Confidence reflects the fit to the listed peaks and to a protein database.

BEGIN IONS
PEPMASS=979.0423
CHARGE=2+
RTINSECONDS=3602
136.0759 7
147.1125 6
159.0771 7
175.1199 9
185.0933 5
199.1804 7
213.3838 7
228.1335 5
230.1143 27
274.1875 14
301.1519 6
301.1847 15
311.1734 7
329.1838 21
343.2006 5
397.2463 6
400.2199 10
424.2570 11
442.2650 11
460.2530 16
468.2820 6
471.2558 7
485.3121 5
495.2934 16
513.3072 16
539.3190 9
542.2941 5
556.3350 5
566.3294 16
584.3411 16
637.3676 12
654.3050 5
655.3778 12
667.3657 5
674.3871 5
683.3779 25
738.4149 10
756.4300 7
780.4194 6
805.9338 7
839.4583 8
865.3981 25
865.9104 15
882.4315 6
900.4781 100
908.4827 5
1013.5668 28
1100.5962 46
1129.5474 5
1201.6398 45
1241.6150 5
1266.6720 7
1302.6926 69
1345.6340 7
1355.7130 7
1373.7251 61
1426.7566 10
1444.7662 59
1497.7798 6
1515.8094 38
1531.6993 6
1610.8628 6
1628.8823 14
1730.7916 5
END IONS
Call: TGAVLAAATTSLPETIGEVR (strong)
Mods: none
Molecular formula: C84H145N23O30
Theoretical neutral mass: 1956.0528 Da
Precursor mass error: +8.8 ppm
Backbone bonds with an ion: 15 of 19
Stretches of unproven order: T1-G2, P13-E14, T15-I16, G17-E18
Assigned peaks: b2+ = 159.0771 | y1+ = 175.1199 | internal GAV = 228.1335 | b3+ = 230.1143 | y2+ = 274.1875 | b4-H2O+ = 311.1734 | b4+ = 329.1838 | b5-H2O+ = 424.2570 | b5+ = 442.2650 | y4+ = 460.2530 | a6+ = 485.3121 | b6-H2O+ = 495.2934 | b6+ = 513.3072 | y10-NH3++ = 542.2941 | b7-H2O+ = 566.3294 | b7+ = 584.3411 | b8-H2O+ = 637.3676 | b8+ = 655.3778 | y6+ = 674.3871 | b9-H2O+ = 738.4149 | b9+ = 756.4300 | y16-H2O++ = 805.9338 | b10-H2O+ = 839.4583 | y8+ = 900.4781 | y9+ = 1013.5668 | y10+ = 1100.5962 | y11+ = 1201.6398 | y12+ = 1302.6926 | y13-H2O+ = 1355.7130 | y13+ = 1373.7251 | y14-H2O+ = 1426.7566 | y14+ = 1444.7662 | y15-H2O+ = 1497.7798 | y15+ = 1515.8094 | y16-H2O+ = 1610.8628 | y16+ = 1628.8823

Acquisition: The analysed material came from Maribacter sp. MAR_2009_72. Recorded for this sample: strain: MAR_2009_72 (DSM 29384); material: cells; medium: HaHa_100V with 0.3 g/L casamino acids; treatment: galactose; dose: 2 g/L; time: harvest at OD600 0.25. The proteins underwent trypsin digestion. The mass spectrometer used was Q Exactive HF, with HCD as the fragmentation method.